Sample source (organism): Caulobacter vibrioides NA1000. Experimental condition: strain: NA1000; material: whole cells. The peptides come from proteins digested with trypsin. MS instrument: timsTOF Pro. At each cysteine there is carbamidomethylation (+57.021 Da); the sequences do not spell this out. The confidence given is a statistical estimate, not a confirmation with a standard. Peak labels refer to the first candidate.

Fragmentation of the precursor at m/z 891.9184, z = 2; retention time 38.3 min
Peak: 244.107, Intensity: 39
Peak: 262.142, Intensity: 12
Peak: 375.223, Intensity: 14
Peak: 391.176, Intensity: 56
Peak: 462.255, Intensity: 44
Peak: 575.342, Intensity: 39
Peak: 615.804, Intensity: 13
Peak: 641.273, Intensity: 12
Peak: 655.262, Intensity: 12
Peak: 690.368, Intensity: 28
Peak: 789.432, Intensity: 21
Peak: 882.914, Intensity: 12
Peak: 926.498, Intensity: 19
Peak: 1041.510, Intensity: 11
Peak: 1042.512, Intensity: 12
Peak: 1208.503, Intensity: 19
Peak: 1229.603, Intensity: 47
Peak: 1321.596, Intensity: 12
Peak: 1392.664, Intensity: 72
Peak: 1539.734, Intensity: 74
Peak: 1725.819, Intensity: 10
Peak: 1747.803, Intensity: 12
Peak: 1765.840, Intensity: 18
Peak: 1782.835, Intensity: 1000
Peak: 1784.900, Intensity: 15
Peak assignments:
precursor+: 1782.835
y_13+: 1539.734
y_12+: 1392.664
b_3+: 391.176
y_11+: 1229.603
y_4+: 462.255
b_2+: 244.107
y_5+: 575.342
y_6+: 690.368
y_7+: 789.432
y_8+: 926.498
b_10+: 1208.503
y_3+: 375.223
y_9+ isotope: 1042.512
precursor-H2O++: 882.914
b_11+: 1321.596
y_2+: 262.142
b_5+: 641.273
y_9+: 1041.510
y_14+: 1725.819
Putative peptide: GWFYSTDHVDISLDK
Confidence in the match: secure, 99%
Chemical formula: C82H115N19O26
Theoretical neutral mass: 1781.8261 Da
Matched intensity: 96%
Taxon: Caulobacter vibrioides
Measured neutral mass: 1781.822 Da
Residues whose order the peaks leave open: D14-K15